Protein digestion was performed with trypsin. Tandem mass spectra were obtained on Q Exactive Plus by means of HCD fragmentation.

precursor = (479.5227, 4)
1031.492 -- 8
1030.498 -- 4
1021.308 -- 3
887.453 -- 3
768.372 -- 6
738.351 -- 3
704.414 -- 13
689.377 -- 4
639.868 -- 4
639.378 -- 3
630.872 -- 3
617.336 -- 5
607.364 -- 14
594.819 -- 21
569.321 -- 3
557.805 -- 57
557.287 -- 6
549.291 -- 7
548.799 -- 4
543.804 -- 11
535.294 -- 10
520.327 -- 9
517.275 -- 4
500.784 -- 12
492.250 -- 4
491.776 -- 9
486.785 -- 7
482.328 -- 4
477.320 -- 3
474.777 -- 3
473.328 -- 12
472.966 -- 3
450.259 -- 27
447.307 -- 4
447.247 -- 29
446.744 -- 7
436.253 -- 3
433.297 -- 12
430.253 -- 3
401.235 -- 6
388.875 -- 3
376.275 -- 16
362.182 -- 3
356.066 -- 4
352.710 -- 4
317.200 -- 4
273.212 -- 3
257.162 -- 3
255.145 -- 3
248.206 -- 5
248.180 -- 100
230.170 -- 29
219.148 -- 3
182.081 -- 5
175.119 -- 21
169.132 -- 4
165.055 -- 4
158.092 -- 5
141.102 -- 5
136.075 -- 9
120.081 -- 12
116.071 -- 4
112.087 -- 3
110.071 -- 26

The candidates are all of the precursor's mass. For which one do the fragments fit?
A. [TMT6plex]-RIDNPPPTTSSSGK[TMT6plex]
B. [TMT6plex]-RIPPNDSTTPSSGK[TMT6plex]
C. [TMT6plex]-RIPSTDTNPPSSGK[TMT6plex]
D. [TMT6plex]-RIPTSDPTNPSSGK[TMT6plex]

Answer: C
Matching the b and y ions to the spectrum gives 4 for A, 6 for B, 10 for C and 7 for D.

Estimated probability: 99%
Peaks accounted for: R-NH3 immonium at 112.087, whole tag at 230.170, y5++ at 352.710, y1+ at 376.275, y6++ at 401.235, y2+ at 433.297, b6++ at 450.259, b2-NH3+ at 482.328, b7-H2O++ at 491.776, b7++ at 500.784, y3+ at 520.327, b8-H2O++ at 548.799, b8-NH3++ at 549.291, y9-H2O++ at 557.287, b8++ at 557.805, y4+ at 607.364, y5+ at 704.414